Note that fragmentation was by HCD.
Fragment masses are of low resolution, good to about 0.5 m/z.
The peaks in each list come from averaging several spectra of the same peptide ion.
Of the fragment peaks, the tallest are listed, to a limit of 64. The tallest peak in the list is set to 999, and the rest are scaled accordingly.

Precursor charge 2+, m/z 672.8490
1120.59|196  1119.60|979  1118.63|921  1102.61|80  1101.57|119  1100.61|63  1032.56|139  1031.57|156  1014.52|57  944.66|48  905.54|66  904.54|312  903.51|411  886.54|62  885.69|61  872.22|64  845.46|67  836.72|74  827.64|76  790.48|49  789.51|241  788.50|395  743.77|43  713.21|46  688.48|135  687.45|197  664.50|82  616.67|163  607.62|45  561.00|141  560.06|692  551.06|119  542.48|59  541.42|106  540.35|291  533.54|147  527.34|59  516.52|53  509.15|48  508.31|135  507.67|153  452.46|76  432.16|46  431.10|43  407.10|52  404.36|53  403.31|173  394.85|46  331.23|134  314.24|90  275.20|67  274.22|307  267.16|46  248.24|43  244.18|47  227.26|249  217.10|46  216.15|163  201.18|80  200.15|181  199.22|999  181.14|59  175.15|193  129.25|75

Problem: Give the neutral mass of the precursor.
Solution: First m/z − 1.00728, then × 2: 1343.683 Da.

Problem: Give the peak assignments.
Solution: y1 (175.15), y2 (274.22), y3 (403.31), y4 (540.35), y5 (687.45), y6 (788.50), y6^2 (394.85), y7 (903.51), y7^2 (452.46), y8 (1031.57), y8^2 (516.52), y9 (1118.63), y9^2 (560.06), y10^2 (616.67), b2 (227.26), b3 (314.24), y7-NH3 (886.54), y8-NH3 (1014.52), y9-H2O (1100.61), y9-NH3 (1101.57), y9-H2O^2 (551.06), a2 (199.22), y3 13C (404.36), y4 13C (541.42), y6 13C (789.51), y9-NH3 13C (1102.61)

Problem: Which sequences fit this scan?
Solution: LISQDTFHEVR 99%

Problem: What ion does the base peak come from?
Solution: m/z 199.22 is a2: the first 2 residues (LI), charge 1+, minus CO.

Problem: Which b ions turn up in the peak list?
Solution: b2 and b3.

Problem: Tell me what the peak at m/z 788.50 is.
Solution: m/z 788.50 is labelled y6, which refers to the last 6 residues (TFHEVR), charge 1+.